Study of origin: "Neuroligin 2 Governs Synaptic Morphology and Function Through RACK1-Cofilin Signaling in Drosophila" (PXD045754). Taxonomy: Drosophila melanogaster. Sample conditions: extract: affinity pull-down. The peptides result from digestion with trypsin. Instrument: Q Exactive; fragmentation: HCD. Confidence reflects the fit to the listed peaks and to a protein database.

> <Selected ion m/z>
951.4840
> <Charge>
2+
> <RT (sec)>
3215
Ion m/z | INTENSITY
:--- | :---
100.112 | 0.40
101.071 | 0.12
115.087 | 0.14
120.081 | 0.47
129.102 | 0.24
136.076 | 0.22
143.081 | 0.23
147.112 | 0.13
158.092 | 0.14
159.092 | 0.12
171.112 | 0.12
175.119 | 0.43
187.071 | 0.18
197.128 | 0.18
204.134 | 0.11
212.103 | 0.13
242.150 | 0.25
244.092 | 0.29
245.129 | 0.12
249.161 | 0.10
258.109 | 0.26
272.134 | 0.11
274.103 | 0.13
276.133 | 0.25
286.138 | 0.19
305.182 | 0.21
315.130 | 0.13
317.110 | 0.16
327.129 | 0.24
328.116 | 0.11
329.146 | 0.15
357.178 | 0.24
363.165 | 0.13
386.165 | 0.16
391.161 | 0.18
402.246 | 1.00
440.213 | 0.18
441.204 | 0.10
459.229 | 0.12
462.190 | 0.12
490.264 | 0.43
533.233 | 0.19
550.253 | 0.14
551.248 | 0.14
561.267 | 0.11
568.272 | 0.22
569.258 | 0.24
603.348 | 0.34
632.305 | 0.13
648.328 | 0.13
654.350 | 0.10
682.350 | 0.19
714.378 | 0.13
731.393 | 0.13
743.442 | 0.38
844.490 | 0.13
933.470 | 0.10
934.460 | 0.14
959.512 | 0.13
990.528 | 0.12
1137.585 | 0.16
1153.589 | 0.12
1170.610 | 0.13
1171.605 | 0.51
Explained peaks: 147.112 [y1], 204.134 [y2], 305.182 [y3], 490.264 [y5], 603.348 [y6], 844.490 [y8], 959.512 [y9], 1171.605 [y11], 143.081 [b2], 242.150 [b3], 357.178 [b4], 632.305 [b7], 129.102 [y1-H2O], 714.378 [y7-NH3], 1153.589 [y11-H2O], 115.087 [a2], 244.092 [int. DAG], 276.133 [int. AGF], 286.138 [int. AVD], 328.116 [int. PN[+0.9840]D], 391.161 [int. DAGF], 569.258 [int. PN[+0.9840]DLQ], 101.071 [immonium Q], 120.081 [immonium F]
First choice: AAVDAGFVPN[+0.9840]DLQIGQTGK [secure, 98%]
Mods: deamidation on N10 | Elemental formula: C83H132N22O29 | Monoisotopic mass: 1900.9531 Da | Error: +0.2 ppm | Share of listed intensity explained: 41% | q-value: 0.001 | From protein: LD07532p (wal, Q7KLW5) | Location: 260-278 | Residues whose order the peaks leave open: A5-F7, P9-N10, L12-Q13, G15-Q16